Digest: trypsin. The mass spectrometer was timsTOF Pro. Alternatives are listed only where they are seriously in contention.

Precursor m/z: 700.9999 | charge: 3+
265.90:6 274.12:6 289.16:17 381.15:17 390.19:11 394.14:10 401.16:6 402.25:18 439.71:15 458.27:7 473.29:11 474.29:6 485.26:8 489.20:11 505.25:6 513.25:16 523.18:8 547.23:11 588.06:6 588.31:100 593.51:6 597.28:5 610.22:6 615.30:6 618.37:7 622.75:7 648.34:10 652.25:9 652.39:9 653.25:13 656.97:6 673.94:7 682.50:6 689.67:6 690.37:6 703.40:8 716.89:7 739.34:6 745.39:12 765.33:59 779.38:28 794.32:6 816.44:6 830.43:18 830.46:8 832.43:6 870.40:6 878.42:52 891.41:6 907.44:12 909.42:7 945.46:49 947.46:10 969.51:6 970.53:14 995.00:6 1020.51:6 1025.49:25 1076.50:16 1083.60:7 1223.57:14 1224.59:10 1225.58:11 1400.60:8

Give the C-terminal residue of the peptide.
R, that is, arginine.

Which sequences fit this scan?
- DHQPC[+71.0371]IIFMDEIDAIGGR - 99%

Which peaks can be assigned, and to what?
- y3+, 289.16
- b3+, 381.15
- int. FMD, 394.14
- y4+, 402.25
- b7++, 439.71
- int. MDEI, 489.20
- b8++, 513.25
- y6+, 588.31
- b5+, 652.25
- b6+, 765.33
- y8+, 830.43
- b7+, 878.42
- y9+, 945.46
- b8+, 1025.49
- y10+, 1076.50
- y11+, 1223.57
- b11+, 1400.60

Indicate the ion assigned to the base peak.
The peak at m/z 588.31 is y6+: the last 6 residues (DAIGGR), charge 1+.

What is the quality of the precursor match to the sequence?
Theoretical m/z 700.9996; mass error +0.5 ppm.